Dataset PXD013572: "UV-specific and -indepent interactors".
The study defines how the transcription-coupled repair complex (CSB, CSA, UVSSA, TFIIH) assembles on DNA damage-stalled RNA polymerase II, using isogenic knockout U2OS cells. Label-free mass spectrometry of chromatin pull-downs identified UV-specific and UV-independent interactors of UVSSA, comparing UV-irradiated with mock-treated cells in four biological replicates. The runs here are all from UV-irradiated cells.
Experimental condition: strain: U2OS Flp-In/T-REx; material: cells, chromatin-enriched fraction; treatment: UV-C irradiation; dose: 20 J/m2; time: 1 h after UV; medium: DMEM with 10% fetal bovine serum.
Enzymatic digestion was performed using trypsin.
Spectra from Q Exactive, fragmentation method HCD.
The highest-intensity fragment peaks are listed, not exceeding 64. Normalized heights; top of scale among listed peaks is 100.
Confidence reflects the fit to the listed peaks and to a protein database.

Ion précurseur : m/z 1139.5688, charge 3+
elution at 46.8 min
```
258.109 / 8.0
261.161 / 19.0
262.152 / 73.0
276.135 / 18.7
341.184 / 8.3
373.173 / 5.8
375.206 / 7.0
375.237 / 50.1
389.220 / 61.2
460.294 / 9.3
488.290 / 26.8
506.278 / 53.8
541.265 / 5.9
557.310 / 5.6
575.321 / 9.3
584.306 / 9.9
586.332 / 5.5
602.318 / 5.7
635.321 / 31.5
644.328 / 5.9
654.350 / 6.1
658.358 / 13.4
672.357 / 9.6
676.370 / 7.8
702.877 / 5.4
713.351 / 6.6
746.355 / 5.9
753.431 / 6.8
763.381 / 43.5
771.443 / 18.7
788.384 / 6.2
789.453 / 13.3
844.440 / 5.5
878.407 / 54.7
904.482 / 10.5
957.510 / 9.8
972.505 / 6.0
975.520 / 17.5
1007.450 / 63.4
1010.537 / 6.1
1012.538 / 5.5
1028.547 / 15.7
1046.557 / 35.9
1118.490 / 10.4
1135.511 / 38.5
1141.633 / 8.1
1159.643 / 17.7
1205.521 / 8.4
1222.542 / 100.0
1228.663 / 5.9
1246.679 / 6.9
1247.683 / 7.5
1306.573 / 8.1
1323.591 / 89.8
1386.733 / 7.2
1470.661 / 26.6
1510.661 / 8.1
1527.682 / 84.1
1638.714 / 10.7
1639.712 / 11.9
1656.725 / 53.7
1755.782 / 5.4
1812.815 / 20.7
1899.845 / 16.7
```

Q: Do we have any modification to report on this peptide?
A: No, none to report.

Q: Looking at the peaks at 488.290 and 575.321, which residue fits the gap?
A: With a residue mass of 87.032, serine (S) matches the gap of 87.031.

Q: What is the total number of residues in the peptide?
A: Residue count: 32.

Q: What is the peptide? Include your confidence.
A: LFQVSTLDAALSGTLSGVEGFTSQEDQEMLSR
Assignment confidence: near certain

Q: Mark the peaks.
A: {"1222.542": "y10", "1323.591": "y11", "1527.682": "y13", "262.152": "y2", "1007.450": "y8", "389.220": "b3", "878.407": "y7", "506.278": "y4", "1656.725": "y14", "375.237": "y3", "763.381": "y6", "1135.511": "y9", "1046.557": "b10", "635.321": "y5", "488.290": "b4", "1470.661": "y12", "1812.815": "y16", "261.161": "b2", "771.443": "b7-H2O", "276.135": "int. FQ", "1159.643": "b11", "975.520": "b9", "1899.845": "y17", "1028.547": "b10-H2O", "658.358": "b6-H2O", "789.453": "b7", "1639.712": "y14-NH3", "1638.714": "y14-H2O", "904.482": "b8", "1118.490": "y9-NH3", "957.510": "b9-H2O", "460.294": "a4", "575.321": "b5", "1205.521": "y10-NH3", "1306.573": "y11-NH3", "1141.633": "b11-H2O", "1510.661": "y13-NH3", "258.109": "int. QE", "676.370": "b6", "1247.683": "b12 iso1", "1386.733": "b14-H2O", "375.206": "int. FQV", "1246.679": "b12", "746.355": "y6-NH3", "1228.663": "b12-H2O", "373.173": "int. SGVE", "557.310": "b5-H2O", "1755.782": "y15"}

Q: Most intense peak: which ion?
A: The peak at m/z 1222.542 is assigned to y10, which represents the last 10 residues (SQEDQEMLSR), charge 1+.

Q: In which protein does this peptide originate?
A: DNA replication licensing factor MCM5 (MCM5, P33992), residues 643 to 674.